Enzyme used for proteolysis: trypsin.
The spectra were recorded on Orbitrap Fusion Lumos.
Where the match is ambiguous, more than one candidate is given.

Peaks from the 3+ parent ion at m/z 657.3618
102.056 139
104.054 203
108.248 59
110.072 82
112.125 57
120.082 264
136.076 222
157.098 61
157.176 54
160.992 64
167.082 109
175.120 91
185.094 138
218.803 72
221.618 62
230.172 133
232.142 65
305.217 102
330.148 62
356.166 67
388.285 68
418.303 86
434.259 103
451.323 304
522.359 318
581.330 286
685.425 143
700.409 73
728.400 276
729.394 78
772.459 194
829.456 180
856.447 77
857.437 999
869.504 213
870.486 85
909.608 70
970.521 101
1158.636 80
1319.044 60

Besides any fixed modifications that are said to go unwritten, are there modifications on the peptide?
Yes. Modification list: a TMTpro tag on the N-terminus and a TMTpro tag on K11.

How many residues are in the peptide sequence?
A total of 11 residues.

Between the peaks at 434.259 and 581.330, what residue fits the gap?
Difference 147.071, in line with phenylalanine (F) (residue mass 147.068).

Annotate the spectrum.
102.056 [immonium E], 104.054 [immonium M], 120.082 [immonium F], 136.076 [immonium Y], 157.098 [internal PS-CO], 167.082 [internal PS-H2O], 185.094 [internal PS], 305.217 [whole tag], 434.259 [b1], 451.323 [y1], 522.359 [y2], 581.330 [b2], 685.425 [y3], 700.409 [a3], 728.400 [b3], 772.459 [y4], 857.437 [b4], 869.504 [y5], 970.521 [b5]

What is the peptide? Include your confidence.
[+304.2071]-EFFEIMPSYAK[+304.2071] (prob. 0.99)

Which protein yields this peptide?
Propionyl-CoA carboxylase beta chain, mitochondrial (Pccb, Q99MN9), residues 330 to 340.

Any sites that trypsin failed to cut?
Missed sites: 0.

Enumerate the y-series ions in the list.
y1, y2, y3, y4 and y5.

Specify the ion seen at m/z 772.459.
m/z 772.459 is due to y4, that is, the last 4 residues (SYAK), charge 1+.